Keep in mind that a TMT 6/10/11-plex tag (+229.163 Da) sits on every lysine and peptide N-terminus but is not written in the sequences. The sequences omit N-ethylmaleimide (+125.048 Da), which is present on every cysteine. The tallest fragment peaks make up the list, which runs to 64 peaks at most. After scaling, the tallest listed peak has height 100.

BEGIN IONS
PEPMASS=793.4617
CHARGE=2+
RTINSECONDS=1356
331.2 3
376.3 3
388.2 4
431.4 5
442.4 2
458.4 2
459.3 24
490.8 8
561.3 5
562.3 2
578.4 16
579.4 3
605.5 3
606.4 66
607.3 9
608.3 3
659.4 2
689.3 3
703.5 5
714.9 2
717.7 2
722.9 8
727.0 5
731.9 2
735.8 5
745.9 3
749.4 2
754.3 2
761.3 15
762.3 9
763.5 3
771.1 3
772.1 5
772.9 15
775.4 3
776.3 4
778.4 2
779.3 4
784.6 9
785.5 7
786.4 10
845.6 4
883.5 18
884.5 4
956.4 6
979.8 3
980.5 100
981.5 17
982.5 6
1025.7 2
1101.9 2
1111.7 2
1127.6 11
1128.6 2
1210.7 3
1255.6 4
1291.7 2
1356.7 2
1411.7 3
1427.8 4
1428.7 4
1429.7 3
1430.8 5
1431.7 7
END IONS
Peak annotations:
376.3 → y1
561.3 → y3
689.3 → y4
786.4 → y5
883.5 → y6
980.5 → y7
490.8 → y7^2
1127.6 → y8
1255.6 → y10
331.2 → b1
388.2 → b2
459.3 → b3
606.4 → b4
703.5 → b5
1025.7 → b8
1210.7 → b10
431.4 → a3
578.4 → a4
784.6 → precursor-H2O^2
562.3 → y3 13C
607.3 → b4 13C
884.5 → y6 13C
981.5 → y7 13C
1128.6 → y8 13C
Rank 1: TGAFPPPQGQK
Confidence in the match: secure, 99%
Molecular formula: C67[13C]8H118N16[15N]2O19
Calculated monoisotopic mass: 1584.9030 Da
Bonds covered: 9 of 10
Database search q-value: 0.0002
Organism: Mus musculus
Measured neutral mass: 1584.909 Da
Order not fixed by the main ion series: G9-Q10

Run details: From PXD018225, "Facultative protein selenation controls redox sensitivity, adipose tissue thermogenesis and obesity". The sample originates from Mus musculus. Proteins were proteolysed with trypsin. MS2 spectra: CID, acquired on LTQ Orbitrap Velos. Fragment m/z values are accurate only to about 0.5.